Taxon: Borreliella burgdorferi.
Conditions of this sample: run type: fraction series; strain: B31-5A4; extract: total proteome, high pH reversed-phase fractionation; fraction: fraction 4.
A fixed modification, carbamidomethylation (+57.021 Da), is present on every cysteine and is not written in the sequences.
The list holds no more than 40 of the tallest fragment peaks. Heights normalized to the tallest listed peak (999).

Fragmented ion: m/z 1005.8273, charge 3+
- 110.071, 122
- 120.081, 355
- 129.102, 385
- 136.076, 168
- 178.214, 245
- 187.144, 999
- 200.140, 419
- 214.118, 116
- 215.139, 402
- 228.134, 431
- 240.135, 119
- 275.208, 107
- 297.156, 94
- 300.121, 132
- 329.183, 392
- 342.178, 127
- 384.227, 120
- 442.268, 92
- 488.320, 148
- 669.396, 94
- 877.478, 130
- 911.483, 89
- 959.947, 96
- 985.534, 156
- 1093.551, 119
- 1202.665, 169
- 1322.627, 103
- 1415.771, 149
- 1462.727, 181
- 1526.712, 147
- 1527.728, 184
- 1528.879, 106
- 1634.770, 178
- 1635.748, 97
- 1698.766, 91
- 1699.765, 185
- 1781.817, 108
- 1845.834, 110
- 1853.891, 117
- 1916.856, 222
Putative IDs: {"TININLSETIAFGDGFNDTDM[Oxidation]LENVKK": "very high"}
Share of listed intensity explained: 76% | Backbone bonds with an ion: 13 of 26 | Precursor neutral mass: 3014.460 Da | Order taken from the database: T1-I2, N5-L6, S7-I10, G13-D14, G15-F16, N17-D18, T19-D20, M21-E23, N24-V25
Fragment matches: 187.144 a2; 228.134 internal IN; 200.140 internal IN-28; 215.139 b2; 329.183 b3; 129.102 y1-18; 120.081 Imm-F; 1916.856 y17; 1699.765 y15 13C; 1527.728 y13 13C; 1462.727 y13-64; 1634.770 y15-64; 488.320 y4; 1526.712 y13; 877.478 y7; 342.178 internal NIN; 1093.551 y9; 214.118 internal NV; 1845.834 y16; 1781.817 y16-64; 275.208 y2; 1322.627 y11; 1635.748 y15-64 13C; 669.396 b6; 442.268 b4; 1698.766 y15